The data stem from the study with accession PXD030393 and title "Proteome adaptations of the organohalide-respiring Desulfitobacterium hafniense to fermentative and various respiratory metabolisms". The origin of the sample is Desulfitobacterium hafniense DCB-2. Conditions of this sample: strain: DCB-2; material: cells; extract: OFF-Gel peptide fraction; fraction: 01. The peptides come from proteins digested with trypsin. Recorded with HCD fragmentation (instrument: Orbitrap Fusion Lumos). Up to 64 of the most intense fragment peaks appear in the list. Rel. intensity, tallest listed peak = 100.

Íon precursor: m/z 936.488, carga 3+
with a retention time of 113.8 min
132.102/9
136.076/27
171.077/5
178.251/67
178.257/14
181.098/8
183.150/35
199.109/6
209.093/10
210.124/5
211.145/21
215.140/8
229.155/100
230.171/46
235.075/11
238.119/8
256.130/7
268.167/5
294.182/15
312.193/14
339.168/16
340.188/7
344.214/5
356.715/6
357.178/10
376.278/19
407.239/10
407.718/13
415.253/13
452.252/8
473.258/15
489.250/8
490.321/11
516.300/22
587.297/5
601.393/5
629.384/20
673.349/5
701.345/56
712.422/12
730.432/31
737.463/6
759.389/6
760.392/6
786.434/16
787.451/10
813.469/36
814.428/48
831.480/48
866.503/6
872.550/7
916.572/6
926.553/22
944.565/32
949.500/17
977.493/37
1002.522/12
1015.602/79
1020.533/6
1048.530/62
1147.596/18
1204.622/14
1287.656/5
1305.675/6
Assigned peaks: y1 +L (132.10), y2 +P (229.16), y8 (759.39), b1 +[TMT6plex]-N (344.21), b2 +A (415.25), b3 +T (516.30), b4 +L (629.38), b5 +T (730.43), b6 +T (831.48), b7 +I (944.57), b8 +A (1015.60), y2-H2O (211.15), y3-H2O (340.19), b5-H2O (712.42), b6-H2O (813.47), b7-H2O (926.55), a4 (601.39), a7 (916.57), PTG-H2O internal (238.12), PTG internal (256.13), PTGT internal (357.18), tag ion (230.17)
Rank 1: [TMT6plex]-NATLTTIAPTGTISM[Oxidation]IC[Carbamidomethyl]GASSGVEPL
Assignment confidence: medium, 75%
Lower-ranked matches: [TMT6plex]-NATLTTIAP[Oxidation]TGTISMIC[Carbamidomethyl]GASSGVEPL, very low, 10%
The doubt is over which residue is modified.
From protein: Ribonucleoside-diphosphate reductase (Dhaf_0267, B8G0R6)
Position in protein: 789-814
Organism: Desulfitobacterium hafniense